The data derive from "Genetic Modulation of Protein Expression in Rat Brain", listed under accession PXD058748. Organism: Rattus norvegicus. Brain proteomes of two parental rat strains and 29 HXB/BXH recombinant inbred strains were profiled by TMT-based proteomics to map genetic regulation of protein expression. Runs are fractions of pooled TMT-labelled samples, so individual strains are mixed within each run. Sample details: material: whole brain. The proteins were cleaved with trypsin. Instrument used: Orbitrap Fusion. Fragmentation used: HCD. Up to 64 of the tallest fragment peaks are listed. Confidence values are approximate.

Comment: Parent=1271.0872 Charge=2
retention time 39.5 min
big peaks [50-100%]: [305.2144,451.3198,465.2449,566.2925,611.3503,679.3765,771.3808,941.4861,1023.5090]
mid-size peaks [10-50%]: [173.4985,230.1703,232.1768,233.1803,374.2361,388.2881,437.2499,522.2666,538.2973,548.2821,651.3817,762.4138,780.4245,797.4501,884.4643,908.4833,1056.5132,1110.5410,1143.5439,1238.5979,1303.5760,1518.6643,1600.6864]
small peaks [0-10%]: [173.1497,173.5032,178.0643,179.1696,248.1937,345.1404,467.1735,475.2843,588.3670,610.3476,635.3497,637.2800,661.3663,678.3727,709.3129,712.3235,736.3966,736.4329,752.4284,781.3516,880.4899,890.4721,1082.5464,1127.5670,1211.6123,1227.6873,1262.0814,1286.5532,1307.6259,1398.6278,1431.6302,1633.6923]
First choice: [TMTpro]-C[Carbamidomethyl]TLTQDSQC[Carbamidomethyl]SDGLC[Carbamidomethyl]C[Carbamidomethyl]K[TMTpro] (0.99)
PTMs: a TMTpro tag on the N-terminus, carbamidomethylation on C1, carbamidomethylation on C9, carbamidomethylation on C14, carbamidomethylation on C15 and a TMTpro tag on K16; Monoisotopic mass: 2540.1625 Da; Error: -1.0 ppm; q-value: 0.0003; Order not fixed by the main ion series: none
Identified fragments: y5+ (941.4861), y3+ (771.3808), b1+ (465.2449), y1+ (451.3198), b3+ (679.3765), b2+ (566.2925), b6+ (1023.5090), y2+ (611.3503), tag ion (305.2144), a3+ (651.3817), b4+ (780.4245), a1+ (437.2499), b5+ (908.4833), a2+ (538.2973), y7+ (1143.5439), y6+ (1056.5132), y8+ (1303.5760), y10+ (1518.6643), b11+ (1600.6864), b7+ (1110.5410), b8+ (1238.5979), b4-H2O+ (762.4138), y4+ (884.4643), b2-H2O+ (548.2821), b5-H2O+ (890.4721), a4+ (752.4284), b3-H2O+ (661.3663), a5+ (880.4899), internal-TQD (345.1404), p-H2O++ (1262.0814), b9+ (1398.6278), a7+ (1082.5464), y11+ (1633.6923), y9+ (1431.6302), y8-NH3+ (1286.5532)